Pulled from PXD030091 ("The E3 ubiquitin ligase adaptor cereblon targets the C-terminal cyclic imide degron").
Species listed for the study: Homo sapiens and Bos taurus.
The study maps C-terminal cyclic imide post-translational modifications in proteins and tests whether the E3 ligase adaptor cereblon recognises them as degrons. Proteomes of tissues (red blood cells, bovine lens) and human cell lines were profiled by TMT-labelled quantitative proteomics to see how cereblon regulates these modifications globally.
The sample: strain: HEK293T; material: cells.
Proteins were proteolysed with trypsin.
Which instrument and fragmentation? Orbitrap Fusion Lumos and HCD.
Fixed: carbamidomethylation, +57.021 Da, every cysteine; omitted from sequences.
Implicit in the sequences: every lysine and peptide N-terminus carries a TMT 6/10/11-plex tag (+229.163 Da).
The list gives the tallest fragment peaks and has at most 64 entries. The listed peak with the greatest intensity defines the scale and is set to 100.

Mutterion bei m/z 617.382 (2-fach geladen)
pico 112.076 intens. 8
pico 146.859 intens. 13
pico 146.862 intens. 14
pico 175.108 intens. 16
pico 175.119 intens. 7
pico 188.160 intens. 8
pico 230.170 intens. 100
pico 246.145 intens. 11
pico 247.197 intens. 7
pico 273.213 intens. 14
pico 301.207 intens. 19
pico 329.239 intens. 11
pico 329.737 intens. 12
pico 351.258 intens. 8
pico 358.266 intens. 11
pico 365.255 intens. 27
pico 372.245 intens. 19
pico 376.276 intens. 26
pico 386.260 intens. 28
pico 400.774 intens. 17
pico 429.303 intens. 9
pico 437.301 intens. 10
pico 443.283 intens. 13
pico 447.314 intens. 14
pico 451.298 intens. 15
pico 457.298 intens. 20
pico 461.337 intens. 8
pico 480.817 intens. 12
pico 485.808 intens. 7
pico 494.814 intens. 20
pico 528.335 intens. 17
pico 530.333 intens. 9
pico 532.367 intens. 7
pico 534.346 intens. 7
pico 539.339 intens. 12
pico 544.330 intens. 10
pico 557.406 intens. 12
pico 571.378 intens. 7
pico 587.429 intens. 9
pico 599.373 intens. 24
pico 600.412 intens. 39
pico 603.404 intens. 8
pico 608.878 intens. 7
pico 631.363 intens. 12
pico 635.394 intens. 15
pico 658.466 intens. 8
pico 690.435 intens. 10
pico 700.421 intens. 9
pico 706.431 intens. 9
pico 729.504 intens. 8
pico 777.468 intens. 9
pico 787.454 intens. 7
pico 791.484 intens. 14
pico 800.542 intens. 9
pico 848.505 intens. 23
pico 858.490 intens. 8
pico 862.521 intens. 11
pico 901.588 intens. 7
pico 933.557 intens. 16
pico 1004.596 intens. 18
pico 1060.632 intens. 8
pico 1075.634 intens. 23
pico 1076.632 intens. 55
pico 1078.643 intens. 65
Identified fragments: y1 +K = 376.276 | y2 +A = 447.314 | y3 +S = 534.346 | y6 +AVS = 791.484 | y7 +A = 862.521 | y8 +A = 933.557 | b1 +A = 301.207 | b2 +A = 372.245 | b3 +A = 443.283 | b6 +AVS = 700.421 | b7 +S = 787.454 | b8 +A = 858.490 | y1-H2O = 358.266 | y2-H2O = 429.303 | a1 = 273.213 | tag ion = 230.170
Peptide: AAAAVSSAK [confident]
Mods: only the fixed ones
Elemental formula: C48[13C]8H98N12[15N]2O16
Theoretical neutral mass: 1232.7494 Da
Share of listed intensity explained: 29%
Bonds covered: 6 of 8
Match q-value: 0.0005
Protein's organism: Homo sapiens
Measured neutral mass: 1232.749 Da